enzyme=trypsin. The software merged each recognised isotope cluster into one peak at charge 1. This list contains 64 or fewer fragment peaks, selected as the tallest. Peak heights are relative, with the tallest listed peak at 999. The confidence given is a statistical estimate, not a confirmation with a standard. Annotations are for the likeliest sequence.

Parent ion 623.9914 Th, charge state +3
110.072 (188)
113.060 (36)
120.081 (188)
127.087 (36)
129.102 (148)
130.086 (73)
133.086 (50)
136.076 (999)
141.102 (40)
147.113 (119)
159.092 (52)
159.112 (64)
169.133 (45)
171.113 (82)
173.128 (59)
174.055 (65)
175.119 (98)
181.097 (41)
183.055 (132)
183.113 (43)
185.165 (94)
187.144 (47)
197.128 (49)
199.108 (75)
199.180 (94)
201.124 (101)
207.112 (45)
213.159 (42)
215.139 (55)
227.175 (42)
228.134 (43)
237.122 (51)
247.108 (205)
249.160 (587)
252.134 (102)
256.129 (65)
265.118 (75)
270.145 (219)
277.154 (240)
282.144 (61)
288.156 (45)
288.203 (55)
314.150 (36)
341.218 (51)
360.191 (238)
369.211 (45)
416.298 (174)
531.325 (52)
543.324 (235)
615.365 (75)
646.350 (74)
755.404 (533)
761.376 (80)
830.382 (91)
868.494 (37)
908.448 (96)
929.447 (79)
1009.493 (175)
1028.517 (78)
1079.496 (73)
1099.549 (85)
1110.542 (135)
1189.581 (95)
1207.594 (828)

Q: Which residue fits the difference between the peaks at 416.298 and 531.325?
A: The residue matching the gap of 115.027 is aspartate (D), residue mass 115.027.

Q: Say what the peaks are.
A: {"y1": 147.11, "y3": 416.30, "y4": 531.33, "y5": 646.35, "y6": 761.38, "y7": 908.45, "y8": 1009.49, "y9": 1110.54, "y10": 1207.59, "b2": 277.15, "y1-H2O": 129.10, "y1-NH3": 130.09, "y10-H2O": 1189.58, "a2": 249.16, "int. VP-CO": 169.13, "int. PT-CO": 171.11, "int. LS-CO": 173.13, "int. PT-H2O": 181.10, "int. LS-H2O": 183.11, "int. VP": 197.13, "int. PT": 199.11, "int. LL-CO": 199.18, "int. LS": 201.12, "int. LL": 227.18, "int. LSS-H2O": 270.15, "int. LSS": 288.16, "F immonium": 120.08, "Y immonium": 136.08}

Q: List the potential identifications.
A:
- YLLSSVPTTFDDDLRK 0.99

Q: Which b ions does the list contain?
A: b2.